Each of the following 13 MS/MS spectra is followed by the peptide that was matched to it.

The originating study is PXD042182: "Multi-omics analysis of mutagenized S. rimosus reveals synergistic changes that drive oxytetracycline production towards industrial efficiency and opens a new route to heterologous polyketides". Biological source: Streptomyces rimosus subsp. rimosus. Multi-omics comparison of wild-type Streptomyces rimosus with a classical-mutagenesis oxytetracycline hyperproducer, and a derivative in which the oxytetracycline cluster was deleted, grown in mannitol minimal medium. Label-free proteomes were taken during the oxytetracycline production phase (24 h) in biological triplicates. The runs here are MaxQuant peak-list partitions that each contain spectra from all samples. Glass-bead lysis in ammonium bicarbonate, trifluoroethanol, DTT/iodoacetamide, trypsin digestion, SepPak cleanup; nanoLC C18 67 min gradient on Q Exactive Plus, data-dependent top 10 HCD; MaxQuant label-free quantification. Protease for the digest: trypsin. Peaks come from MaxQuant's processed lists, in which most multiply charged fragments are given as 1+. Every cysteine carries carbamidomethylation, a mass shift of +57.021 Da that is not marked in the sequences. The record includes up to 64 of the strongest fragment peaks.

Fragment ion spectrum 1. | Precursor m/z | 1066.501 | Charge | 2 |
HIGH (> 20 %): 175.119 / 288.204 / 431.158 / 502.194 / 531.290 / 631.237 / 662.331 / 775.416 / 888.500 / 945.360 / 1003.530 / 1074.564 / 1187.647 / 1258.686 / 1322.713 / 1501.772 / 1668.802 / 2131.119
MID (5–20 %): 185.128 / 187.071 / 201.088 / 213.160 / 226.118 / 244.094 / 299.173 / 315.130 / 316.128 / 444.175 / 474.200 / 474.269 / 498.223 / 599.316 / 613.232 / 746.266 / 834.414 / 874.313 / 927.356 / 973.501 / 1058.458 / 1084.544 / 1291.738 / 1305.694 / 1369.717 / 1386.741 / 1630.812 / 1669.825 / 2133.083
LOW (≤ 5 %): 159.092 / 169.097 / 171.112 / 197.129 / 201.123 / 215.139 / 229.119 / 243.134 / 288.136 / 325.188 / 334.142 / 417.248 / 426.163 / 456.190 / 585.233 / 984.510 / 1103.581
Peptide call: [-17.0265]-QGFDAEDQALADLIMGGELR
Est. probability: 99%
Peaks accounted for: y1 (175.119); AL internal (185.128); DA internal (187.071); AE internal (201.088); DL-CO internal (201.123); EL-CO internal (215.139); DL internal (229.119); EL internal (243.134); DQ internal (244.094); a3 (288.136); y2 (288.204); DQA internal (315.130); b3 (316.128); FDA internal (334.142); y3 (417.248); b4 (431.158); AEDQ internal (444.175); a5 (474.200); y4 (474.269); b5 (502.194); y5 (531.290); b6-H2O (613.232); b6 (631.237); y6 (662.331); b7 (746.266); y7 (775.416); y8 (888.500); b9-H2O (927.356); b9 (945.360); y9 (1003.530); y10 (1074.564); y11 (1187.647); y12 (1258.686); y13-NH3 (1369.717); y13 (1386.741); y14 (1501.772); y15 (1630.812)

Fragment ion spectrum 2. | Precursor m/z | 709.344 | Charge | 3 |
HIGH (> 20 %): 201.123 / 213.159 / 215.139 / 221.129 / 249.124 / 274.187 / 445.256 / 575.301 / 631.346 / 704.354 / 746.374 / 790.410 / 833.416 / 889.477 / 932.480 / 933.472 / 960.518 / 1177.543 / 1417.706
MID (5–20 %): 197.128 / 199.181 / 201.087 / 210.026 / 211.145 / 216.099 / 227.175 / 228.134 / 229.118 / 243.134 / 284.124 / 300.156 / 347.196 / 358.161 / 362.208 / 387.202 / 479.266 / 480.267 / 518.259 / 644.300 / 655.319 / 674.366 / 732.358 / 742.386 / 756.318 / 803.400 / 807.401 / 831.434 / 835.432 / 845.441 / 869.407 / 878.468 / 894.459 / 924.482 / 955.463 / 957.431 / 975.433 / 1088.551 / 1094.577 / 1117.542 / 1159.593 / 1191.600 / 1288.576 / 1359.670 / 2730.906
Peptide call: TFLAMASVQGGMDIEEVAEK
Est. probability: 90%
Peaks accounted for: a2 (221.129); b2 (249.124); EVA internal (300.156); y3 (347.196); DIE internal (358.161); b3 (362.208); y5 (575.301); y12-H2O 2+ (644.300); y6 (704.354); b8-H2O (803.400); y11 (1177.543); y12-NH3 (1288.576)

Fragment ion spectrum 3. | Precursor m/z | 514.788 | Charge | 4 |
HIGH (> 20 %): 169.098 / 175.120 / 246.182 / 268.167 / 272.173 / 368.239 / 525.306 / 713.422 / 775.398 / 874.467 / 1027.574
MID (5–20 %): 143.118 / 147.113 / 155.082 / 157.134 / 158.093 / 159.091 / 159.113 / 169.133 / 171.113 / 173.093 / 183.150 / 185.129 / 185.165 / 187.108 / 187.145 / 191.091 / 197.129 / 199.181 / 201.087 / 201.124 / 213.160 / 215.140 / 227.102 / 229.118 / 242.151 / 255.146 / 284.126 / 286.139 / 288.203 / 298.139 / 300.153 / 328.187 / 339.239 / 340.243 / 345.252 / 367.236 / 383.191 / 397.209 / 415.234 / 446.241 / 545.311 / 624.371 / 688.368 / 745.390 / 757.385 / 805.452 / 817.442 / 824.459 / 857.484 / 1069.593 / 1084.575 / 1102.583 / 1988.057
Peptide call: KPEGIYSVIDLQAEPAVVK
Est. probability: 99%
Peaks accounted for: y1 (147.113); b3-H2O 2+ (169.098); y2 (246.182); PAV internal (268.167); PEG internal (284.126); AEP internal (298.139); VID internal (328.187); y3 (345.252); PAVV internal (367.236); PEGI internal (397.209); b5 (525.306); y6-H2O (624.371); b6 (688.368); y7 (713.422); b7-H2O (757.385); b7 (775.398); y8-NH3 (824.459); b8 (874.467); y10 (1069.593); b10-H2O (1084.575); b10 (1102.583)

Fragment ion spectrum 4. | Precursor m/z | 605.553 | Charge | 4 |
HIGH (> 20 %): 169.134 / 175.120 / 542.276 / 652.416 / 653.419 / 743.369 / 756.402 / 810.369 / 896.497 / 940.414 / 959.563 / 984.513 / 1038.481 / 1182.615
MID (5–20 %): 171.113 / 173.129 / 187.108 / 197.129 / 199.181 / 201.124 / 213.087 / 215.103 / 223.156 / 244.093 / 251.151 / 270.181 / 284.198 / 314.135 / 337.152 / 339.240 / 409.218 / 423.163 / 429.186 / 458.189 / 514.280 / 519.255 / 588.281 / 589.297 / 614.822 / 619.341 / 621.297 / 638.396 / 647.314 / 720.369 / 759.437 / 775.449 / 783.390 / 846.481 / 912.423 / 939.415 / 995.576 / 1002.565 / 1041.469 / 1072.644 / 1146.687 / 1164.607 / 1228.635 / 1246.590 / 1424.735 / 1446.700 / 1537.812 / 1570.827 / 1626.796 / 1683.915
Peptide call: YAGHLPSGEEPVPDTLHTLTER
Est. probability: 90%
Peaks accounted for: y1 (175.120); PDT internal (314.135); b4 (429.186); a5 (514.280); b5 (542.276); y5 (619.341); y6 (756.402); b8 (783.390); b9 (912.423); b10 (1041.469); y10-H2O (1164.607); y10 (1182.615)

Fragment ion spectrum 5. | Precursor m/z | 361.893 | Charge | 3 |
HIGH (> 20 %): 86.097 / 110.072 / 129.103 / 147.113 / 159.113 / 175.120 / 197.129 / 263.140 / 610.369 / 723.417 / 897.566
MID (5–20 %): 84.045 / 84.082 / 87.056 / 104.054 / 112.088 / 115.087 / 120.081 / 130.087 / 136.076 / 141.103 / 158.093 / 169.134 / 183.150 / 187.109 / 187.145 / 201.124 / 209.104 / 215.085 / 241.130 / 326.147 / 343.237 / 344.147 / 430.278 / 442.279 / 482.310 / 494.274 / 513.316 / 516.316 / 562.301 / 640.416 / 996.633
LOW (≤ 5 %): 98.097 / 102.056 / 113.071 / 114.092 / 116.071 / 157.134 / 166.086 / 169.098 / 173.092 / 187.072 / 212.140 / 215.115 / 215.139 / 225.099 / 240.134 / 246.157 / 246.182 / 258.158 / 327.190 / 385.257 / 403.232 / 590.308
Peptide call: SVTRPLAALR
Est. probability: 99%
Peaks accounted for: Imm-L/I (86.097); Imm-R-NH3 (112.088); y1-NH3 (158.093); a2 (159.113); b2-H2O (169.098); y1 (175.120); b2 (187.109); y4 (430.278); y6 (640.416); y8 (897.566); y9 (996.633)

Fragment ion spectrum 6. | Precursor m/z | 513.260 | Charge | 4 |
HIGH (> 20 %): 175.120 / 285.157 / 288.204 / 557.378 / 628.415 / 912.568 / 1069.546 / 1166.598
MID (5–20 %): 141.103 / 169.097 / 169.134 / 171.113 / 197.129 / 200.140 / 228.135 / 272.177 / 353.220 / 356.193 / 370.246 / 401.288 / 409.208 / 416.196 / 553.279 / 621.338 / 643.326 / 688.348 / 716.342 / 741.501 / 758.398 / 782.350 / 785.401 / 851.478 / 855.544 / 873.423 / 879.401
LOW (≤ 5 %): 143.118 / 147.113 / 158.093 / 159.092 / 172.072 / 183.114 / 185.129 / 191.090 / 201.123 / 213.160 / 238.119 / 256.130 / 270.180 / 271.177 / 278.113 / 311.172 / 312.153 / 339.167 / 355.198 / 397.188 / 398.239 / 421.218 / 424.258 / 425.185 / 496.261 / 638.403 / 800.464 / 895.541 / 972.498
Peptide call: YKGGYFPAPPVDHFADLR
Est. probability: 98%
Peaks accounted for: y1-NH3 (158.093); y1 (175.120); y2-NH3 (271.177); GGY internal (278.113); y2 (288.204); y5 2+ (311.172); PPVD internal (409.208); GGYF internal (425.185); y5 (621.338); a6 (688.348); b6 (716.342); y6 (758.398); y7 (873.423); y8 (972.498); y9 (1069.546); y10 (1166.598)

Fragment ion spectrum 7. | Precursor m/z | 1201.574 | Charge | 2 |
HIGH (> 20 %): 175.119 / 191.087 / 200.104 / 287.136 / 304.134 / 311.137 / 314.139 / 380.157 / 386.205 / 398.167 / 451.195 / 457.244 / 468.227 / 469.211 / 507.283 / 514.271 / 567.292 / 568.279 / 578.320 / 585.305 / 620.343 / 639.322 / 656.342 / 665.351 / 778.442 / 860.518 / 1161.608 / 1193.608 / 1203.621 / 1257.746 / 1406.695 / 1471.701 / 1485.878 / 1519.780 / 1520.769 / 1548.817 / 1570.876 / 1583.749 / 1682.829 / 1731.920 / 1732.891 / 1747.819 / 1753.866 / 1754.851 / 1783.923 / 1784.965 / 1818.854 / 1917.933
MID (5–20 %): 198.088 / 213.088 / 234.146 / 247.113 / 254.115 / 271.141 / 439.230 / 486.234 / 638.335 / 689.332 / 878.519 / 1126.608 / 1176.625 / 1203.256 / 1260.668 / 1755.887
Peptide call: QAAGSAVAYLDDDTM[+15.9949]VLSATTASK
Est. probability: 90%
Peaks accounted for: b2 (200.104); y2 (234.146); b3-NH3 (254.115); b3 (271.141); AAGS internal (287.136); b4-NH3 (311.137); b5-NH3 (398.167); b6-H2O (468.227); b6-NH3 (469.211); b6 (486.234); y5 (507.283); b7-H2O (567.292); b7-NH3 (568.279); y6 (578.320); b7 (585.305); b8-H2O (638.335); b8-NH3 (639.322); b8 (656.342); y7 (665.351); y8 (778.442); y12-CH4SO (1176.625); y15 (1583.749); y16-CH4SO (1682.829); y17-CH4SO (1753.866)

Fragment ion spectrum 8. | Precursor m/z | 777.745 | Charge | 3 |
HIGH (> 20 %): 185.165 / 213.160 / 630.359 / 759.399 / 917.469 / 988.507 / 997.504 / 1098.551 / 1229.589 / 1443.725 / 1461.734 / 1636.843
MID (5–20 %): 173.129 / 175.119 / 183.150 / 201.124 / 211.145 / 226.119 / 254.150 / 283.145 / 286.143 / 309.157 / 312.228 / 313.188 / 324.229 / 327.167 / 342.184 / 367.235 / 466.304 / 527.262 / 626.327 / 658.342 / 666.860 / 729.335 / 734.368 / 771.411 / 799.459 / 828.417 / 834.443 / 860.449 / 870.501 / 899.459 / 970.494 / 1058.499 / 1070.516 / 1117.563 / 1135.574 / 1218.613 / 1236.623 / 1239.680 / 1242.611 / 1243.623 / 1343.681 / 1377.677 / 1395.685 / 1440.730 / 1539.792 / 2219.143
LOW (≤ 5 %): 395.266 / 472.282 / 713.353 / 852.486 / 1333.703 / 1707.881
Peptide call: IVVTASLDAPGATFAGTEPTGTVR
Est. probability: 99%
Peaks accounted for: VT-CO internal (173.129); y1 (175.119); a2 (185.165); VT internal (201.124); b2 (213.160); APG internal (226.119); b3 (312.228); PGAT internal (327.167); b4-H2O (395.266); b5-H2O (466.304); y6 (630.359); y7 (759.399); b8 (799.459); b9-H2O (852.486); y8 (860.449); b9 (870.501); y9-H2O (899.459); y9 (917.469); y10-H2O (970.494); y10 (988.507); y11-H2O (1117.563); y11 (1135.574); y12-H2O (1218.613); y12 (1236.623); y15-H2O (1443.725); y15 (1461.734)

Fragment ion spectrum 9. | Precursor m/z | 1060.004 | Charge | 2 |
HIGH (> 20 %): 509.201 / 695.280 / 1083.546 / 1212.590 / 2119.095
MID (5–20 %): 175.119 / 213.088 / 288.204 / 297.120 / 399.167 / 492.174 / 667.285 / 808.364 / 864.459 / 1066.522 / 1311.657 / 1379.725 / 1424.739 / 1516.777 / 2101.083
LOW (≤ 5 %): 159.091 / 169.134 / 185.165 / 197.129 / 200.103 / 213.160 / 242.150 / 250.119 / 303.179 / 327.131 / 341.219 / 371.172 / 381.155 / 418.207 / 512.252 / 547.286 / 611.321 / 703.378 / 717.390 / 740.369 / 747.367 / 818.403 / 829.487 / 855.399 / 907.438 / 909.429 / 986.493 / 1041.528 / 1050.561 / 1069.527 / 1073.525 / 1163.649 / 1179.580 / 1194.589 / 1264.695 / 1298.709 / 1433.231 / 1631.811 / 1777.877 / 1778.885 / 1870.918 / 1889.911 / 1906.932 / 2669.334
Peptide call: [-17.0265]-QANPDWLVEPPAATEVNER
Est. probability: 99%
Peaks accounted for: Imm-W (159.091); y1 (175.119); LV-CO internal (185.165); PD internal (213.088); LV internal (213.160); b3 (297.120); NPD internal (327.131); PDW internal (399.167); y3 (418.207); b5-NH3 (492.174); b5 (509.201); PDWL internal (512.252); PDWLV internal (611.321); a6 (667.285); b6 (695.280); y6 (747.367); b7 (808.364); y7 (818.403); b8 (907.438); y9 (986.493); y10-NH3 (1066.522); y10 (1083.546); y11-H2O (1194.589); y11 (1212.590); y12 (1311.657); y13 (1424.739)

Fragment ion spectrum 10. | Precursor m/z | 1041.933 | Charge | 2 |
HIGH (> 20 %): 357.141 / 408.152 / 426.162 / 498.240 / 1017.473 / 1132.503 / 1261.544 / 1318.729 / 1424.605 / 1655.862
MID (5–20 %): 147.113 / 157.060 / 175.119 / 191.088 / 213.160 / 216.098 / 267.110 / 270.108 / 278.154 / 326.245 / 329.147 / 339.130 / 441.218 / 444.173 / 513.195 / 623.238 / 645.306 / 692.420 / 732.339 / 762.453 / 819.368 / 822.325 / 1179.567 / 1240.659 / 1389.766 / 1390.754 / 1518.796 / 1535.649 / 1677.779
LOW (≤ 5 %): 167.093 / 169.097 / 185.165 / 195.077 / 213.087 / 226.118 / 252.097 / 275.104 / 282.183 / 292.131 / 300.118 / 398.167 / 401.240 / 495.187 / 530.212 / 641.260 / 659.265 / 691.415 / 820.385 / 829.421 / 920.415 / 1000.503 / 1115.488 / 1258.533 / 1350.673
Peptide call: [-17.0265]-QTGSSSQYEDPTSSFGYMK
Est. probability: 99%
Peaks accounted for: y1 (147.113); b2-H2O (195.077); b2 (213.087); SQ internal (216.098); b3-H2O (252.097); b3 (270.108); y2 (278.154); QY internal (292.131); a4 (329.147); b4-H2O (339.130); b4 (357.141); b5-H2O (426.162); y3 (441.218); b5 (444.173); y4 (498.240); b6-H2O (513.195); b7-H2O (641.260); y5 (645.306); b7 (659.265); y6 (732.339); y7 (819.368); b8 (822.325); y8 (920.415); y9 (1017.473); y10 (1132.503); y11 (1261.544); y12 (1424.605); y13-NH3 (1535.649)

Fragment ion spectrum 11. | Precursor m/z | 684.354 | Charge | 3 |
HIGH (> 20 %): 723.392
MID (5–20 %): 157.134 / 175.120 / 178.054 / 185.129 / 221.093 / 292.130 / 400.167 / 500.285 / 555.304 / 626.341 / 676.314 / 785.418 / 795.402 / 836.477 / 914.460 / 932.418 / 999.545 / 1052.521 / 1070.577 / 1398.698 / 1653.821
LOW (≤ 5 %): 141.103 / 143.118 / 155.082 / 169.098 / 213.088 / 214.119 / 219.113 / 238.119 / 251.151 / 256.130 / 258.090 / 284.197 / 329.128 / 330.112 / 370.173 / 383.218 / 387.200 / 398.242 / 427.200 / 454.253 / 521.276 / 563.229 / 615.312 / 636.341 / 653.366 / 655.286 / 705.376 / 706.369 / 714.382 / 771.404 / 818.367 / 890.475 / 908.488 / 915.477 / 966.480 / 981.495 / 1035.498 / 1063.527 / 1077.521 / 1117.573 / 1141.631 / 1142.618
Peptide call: LAVNPGTPCAAYLPATAAHR
Est. probability: 99%
Peaks accounted for: PA-CO internal (141.103); PG internal (155.082); a2 (157.134); PA internal (169.098); y1 (175.120); b2 (185.129); VN internal (214.119); y4-NH3 2+ (219.113); PGT-H2O internal (238.119); PGT internal (256.130); PC internal (258.090); b3 (284.197); PCA internal (329.128); NPGT internal (370.173); y3 (383.218); b4 (398.242); PCAA internal (400.167); y4 (454.253); y5 (555.304); PCAAY internal (563.229); y6 (626.341); b7-NH3 (636.341); b7 (653.366); PCAAYL internal (676.314); y7-H2O (705.376); y7-NH3 (706.369); y7 (723.392); y8 (836.477); b10 (981.495); y9 (999.545); b11-NH3 (1035.498); b11 (1052.521); y10 (1070.577); y11 (1141.631); y13 (1398.698); y16 (1653.821)

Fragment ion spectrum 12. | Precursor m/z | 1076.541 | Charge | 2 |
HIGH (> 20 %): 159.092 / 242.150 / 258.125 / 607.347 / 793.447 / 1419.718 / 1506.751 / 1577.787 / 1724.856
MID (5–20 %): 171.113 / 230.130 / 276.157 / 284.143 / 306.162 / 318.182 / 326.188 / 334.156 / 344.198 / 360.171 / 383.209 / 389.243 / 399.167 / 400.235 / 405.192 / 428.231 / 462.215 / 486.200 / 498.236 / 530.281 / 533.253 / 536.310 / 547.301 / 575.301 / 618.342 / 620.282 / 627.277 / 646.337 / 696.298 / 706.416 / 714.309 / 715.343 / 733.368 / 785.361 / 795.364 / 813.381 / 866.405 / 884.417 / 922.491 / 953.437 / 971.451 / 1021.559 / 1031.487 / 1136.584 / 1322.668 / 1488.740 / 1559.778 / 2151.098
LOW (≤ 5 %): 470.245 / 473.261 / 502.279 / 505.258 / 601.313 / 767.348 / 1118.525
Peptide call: GIAWFASPWDVESVAFLEK
Est. probability: 99%
Peaks accounted for: Imm-W (159.092); b2 (171.113); AW-CO internal (230.130); b3 (242.150); AW internal (258.125); y2 (276.157); WF-CO internal (306.162); VAF internal (318.182); WF internal (334.156); y3 (389.243); PWD internal (399.167); a4 (400.235); AWF internal (405.192); b4 (428.231); SPWD internal (486.200); PWDV internal (498.236); y9-H2O 2+ (502.279); y4 (536.310); a5 (547.301); b5 (575.301); y5 (607.347); a6 (618.342); PWDVE internal (627.277); b6 (646.337); y6 (706.416); PWDVES internal (714.309); b7 (733.368); y7 (793.447); y8 (922.491); y9 (1021.559); y10 (1136.584); y11 (1322.668); y12 (1419.718); y13-H2O (1488.740); y13 (1506.751); y14-H2O (1559.778); y14 (1577.787); y15 (1724.856)

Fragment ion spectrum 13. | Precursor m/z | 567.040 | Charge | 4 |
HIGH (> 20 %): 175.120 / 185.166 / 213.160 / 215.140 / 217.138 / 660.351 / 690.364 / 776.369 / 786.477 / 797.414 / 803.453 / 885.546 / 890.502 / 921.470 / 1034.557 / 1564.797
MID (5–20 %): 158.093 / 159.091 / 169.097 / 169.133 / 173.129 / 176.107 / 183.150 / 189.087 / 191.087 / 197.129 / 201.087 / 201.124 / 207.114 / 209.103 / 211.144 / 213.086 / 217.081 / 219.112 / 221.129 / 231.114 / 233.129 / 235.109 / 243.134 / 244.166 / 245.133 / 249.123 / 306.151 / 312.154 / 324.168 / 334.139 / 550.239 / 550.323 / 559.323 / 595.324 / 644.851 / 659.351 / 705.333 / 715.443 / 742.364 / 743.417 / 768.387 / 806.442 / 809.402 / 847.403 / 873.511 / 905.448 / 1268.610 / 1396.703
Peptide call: VLELMDPAKDADGLHPMSLGR
Est. probability: 90%
Peaks accounted for: y1-NH3 (158.093); y1 (175.120); a2 (185.166); b2 (213.160); y6 (660.351); y7 (797.414); y12 (1268.610); y13 (1396.703); y15 (1564.797)